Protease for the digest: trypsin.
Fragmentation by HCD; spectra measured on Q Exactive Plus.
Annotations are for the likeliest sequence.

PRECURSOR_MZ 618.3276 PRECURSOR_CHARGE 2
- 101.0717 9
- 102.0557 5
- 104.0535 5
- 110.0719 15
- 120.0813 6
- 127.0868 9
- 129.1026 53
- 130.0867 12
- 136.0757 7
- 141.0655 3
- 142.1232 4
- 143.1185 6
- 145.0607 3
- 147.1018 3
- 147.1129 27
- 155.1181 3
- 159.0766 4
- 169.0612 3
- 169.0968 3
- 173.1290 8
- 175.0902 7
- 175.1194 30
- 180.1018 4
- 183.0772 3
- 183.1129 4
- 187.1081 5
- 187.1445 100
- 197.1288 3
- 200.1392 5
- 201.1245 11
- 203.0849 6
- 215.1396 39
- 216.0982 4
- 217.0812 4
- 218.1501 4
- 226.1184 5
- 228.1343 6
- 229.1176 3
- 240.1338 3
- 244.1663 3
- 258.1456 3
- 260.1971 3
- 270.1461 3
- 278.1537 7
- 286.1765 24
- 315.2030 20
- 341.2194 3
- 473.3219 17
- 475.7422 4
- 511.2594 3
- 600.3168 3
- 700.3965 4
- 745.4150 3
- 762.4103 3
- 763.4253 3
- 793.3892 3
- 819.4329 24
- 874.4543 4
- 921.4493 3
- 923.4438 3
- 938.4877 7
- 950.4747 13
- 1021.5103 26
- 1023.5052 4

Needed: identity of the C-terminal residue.
It is arginine (R).

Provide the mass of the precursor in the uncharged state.
Neutral mass = 2 × (m/z − 1.00728) = 1234.641 Da.

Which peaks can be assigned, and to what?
[(104.0535, "imm. M"), (145.0607, "internal GS"), (175.0902, "internal AM-CO"), (175.1194, "y(1)"), (187.1445, "a(2)"), (197.1288, "b(2)-H2O"), (203.0849, "internal AM"), (215.1396, "b(2)"), (286.1765, "b(3)"), (473.3219, "y(4)"), (475.7422, "y(9)++"), (511.2594, "y(10)++"), (762.4103, "y(7)"), (819.4329, "y(8)"), (950.4747, "y(9)"), (1021.5103, "y(10)")]

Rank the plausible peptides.
* TIAMGSSDGLKR, 99%

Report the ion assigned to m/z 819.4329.
The ion at m/z 819.4329 is y(8), corresponding to the last 8 residues (GSSDGLKR), charge 1+.

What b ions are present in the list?
b2 and b3.